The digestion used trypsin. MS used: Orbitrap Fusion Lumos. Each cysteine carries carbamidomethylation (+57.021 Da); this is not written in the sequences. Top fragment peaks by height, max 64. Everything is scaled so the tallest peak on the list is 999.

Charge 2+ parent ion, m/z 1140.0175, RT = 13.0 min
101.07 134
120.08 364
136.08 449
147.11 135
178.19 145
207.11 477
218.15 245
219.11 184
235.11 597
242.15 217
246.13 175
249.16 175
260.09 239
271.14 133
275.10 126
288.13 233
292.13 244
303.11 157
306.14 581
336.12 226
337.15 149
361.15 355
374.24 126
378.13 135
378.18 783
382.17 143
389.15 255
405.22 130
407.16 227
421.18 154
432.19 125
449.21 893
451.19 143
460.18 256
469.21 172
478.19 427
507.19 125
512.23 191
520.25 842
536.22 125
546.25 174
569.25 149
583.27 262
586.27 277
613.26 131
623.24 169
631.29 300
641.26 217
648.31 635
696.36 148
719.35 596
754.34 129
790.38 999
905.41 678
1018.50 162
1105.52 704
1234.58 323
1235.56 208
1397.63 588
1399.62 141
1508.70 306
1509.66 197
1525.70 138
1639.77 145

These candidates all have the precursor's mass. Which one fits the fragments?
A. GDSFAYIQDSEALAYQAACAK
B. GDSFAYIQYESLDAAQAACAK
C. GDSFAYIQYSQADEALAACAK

Option B: GDSFAYIQYESLDAAQAACAK.

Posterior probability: 99%
Explained peaks:
m/z 101.07: imm(Q)
m/z 120.08: imm(F)
m/z 136.08: imm(Y)
m/z 147.11: y(1)
m/z 207.11: int. SF-CO
m/z 218.15: y(2)
m/z 219.11: int. FA
m/z 235.11: int. SF
m/z 242.15: int. IQ
m/z 260.09: b(3)
m/z 271.14: int. AAQ
m/z 288.13: int. SFA-H2O
m/z 292.13: int. QY
m/z 303.11: int. AAC
m/z 306.14: int. SFA
m/z 361.15: y(3)-NH3
m/z 378.18: y(3)
m/z 382.17: int. FAY
m/z 389.15: b(4)-H2O
m/z 407.16: b(4)
m/z 432.19: y(4)-NH3
m/z 449.21: y(4)
m/z 460.18: b(5)-H2O
m/z 469.21: int. SFAY
m/z 478.19: b(5)
m/z 520.25: y(5)
m/z 613.26: a(6)
m/z 623.24: b(6)-H2O
m/z 631.29: y(6)-NH3
m/z 641.26: b(6)
m/z 648.31: y(6)
m/z 719.35: y(7)
m/z 754.34: b(7)
m/z 790.38: y(8)
m/z 905.41: y(9)
m/z 1018.50: y(10)
m/z 1105.52: y(11)
m/z 1234.58: y(12)
m/z 1397.63: y(13)
m/z 1525.70: y(14)